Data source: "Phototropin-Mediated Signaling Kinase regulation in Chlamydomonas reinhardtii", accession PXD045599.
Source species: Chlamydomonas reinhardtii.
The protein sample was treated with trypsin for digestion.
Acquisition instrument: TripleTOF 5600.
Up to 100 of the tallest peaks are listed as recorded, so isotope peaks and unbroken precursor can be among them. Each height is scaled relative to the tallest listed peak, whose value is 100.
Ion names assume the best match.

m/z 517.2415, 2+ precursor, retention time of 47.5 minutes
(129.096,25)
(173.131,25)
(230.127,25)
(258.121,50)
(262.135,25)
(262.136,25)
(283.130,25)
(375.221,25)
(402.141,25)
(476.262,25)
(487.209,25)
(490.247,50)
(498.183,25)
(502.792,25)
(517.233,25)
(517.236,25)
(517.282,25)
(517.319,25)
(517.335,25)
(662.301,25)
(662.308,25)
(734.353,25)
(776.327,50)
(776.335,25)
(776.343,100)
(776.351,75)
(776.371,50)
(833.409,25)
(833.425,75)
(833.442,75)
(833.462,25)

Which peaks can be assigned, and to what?
262.136 is y2, 375.221 is y3, 490.247 is y4, 662.301 is y6, 776.343 is y7, 258.121 is b2, 230.127 is a2, 517.233 is p++

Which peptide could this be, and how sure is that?
AWNGDDIKD (99%)